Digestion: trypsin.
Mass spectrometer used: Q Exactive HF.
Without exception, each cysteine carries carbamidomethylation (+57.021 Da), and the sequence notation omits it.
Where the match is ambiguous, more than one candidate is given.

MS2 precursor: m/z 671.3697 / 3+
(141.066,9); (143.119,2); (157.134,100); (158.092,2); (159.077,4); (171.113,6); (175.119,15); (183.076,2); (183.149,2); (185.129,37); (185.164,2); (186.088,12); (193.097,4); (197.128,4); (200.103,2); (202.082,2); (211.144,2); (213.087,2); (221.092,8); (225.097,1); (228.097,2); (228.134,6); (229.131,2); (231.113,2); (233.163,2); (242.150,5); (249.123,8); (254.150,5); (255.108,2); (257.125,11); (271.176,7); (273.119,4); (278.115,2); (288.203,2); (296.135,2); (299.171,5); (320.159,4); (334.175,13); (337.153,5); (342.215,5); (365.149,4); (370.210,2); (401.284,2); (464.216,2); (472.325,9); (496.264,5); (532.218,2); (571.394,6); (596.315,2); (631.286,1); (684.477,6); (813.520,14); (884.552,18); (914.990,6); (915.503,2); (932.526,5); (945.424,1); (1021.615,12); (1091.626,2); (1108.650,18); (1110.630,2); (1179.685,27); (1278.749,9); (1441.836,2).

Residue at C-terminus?
Arginine [R].

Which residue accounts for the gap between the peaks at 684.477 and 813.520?
A gap of 129.043 fits glutamate (E), residue mass 129.043.

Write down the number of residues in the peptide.
It has 21 residues.

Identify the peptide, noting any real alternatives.
ALGGASGGYVASHAEIVALLR
Confidence in the match: very strong

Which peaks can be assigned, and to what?
175.119: y(1), 288.203: y(2), 401.284: y(3), 472.325: y(4), 571.394: y(5), 684.477: y(6), 813.520: y(7), 884.552: y(8), 1021.615: y(9), 1108.650: y(10), 1179.685: y(11), 1278.749: y(12), 185.129: b(2), 242.150: b(3), 299.171: b(4), 370.210: b(5), 158.092: y(1)-17, 271.176: y(2)-17, 1091.626: y(10)-17, 157.134: a(2), 342.215: a(5), 141.066: internal AS-18, 143.119: internal LG-28, 159.077: internal AS, 171.113: internal LG, 186.088: internal GGA, 193.097: internal GY-28, 202.082: internal SGG, 221.092: internal GY, 225.097: internal SH, 228.134: internal LGG, 273.119: internal GGAS, 278.115: internal GGY, 296.135: internal ASH, 320.159: internal GYV, 334.175: internal YVA